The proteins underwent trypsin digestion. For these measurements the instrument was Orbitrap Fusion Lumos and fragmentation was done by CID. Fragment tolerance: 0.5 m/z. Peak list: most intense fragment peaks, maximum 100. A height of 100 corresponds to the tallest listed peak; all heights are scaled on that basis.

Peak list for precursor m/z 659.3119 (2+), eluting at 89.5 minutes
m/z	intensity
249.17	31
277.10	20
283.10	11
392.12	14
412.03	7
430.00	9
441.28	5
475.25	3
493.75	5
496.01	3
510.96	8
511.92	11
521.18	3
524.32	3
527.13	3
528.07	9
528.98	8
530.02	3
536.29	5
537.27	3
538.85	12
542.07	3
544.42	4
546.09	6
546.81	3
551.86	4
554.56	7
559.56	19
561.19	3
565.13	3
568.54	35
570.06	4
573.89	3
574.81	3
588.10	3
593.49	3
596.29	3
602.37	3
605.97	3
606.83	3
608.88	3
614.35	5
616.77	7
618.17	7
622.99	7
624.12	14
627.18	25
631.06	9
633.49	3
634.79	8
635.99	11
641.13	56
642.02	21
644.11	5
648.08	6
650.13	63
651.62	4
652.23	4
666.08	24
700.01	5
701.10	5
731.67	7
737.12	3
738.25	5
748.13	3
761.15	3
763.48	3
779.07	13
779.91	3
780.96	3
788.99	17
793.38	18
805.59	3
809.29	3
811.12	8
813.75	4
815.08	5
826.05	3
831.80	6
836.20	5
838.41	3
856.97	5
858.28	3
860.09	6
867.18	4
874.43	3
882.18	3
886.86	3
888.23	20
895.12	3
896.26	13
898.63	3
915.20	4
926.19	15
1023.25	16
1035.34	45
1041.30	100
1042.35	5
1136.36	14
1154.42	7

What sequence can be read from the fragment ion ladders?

With m/z 659.3119 and charge 2+, the precursor has a neutral mass of 1316.609 Da.

y ions: C-terminus first, starting mass water plus a proton (19.018):
y2 283.10: +264.08 = a gap that may be T + Y (this step gives no order)
y3 430.00: +146.90 = possibly F, or M(+15.99)
y5 666.08: +236.08 = a gap that may be H + V (this step gives no order)
y6 779.07: +112.99 = L/I
y7 926.19: +147.12 = F
y8 1041.30: +115.11 = D
y9 1154.42: +113.12 = L/I
Final y -> MH+: 163.20 = Y

b series, N-terminal residue first, counted from a proton (1.007):
b2 277.10: +276.09 = a gap that may be E + F, or E + M(+15.99), or L/I + Y (this step gives no order)
b3 392.12: +115.02 = D
b4 538.85: +146.73 = F
b5 652.23: +113.38 = L/I
b6 788.99: +136.76 = H
b7 888.23: +99.24 = V
b8 1035.34: +147.11 = possibly F, or M(+15.99)
b9 1136.36: +101.02 = T
The gap from the last b ion to the whole peptide (MH+, less water) is 163.25, which corresponds to Y

So far the sequence reads YLDFLHV<147.11>TY, with masses in place of the unread parts. L is written for L/I.

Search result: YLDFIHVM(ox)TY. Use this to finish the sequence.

147.11 = M(ox) (calculated 147.035)
Calculated mass 1316.611 Da; observed 1316.609 Da.

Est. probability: 99%
Assignments:
249.17	a2
277.10	b2
283.10	y2
392.12	b3
430.00	y3
510.96	y4-H2O or a4
538.85	b4
568.54	b9++ or y9-H2O++
624.12	a5
648.08	y5-H2O
650.13	parent-H2O++
652.23	b5
666.08	y5
779.07	y6
779.91	y6 isotope
788.99	b6
888.23	b7
926.19	y7
1023.25	y8-H2O
1035.34	b8
1041.30	y8
1042.35	y8 isotope
1136.36	b9
1154.42	y9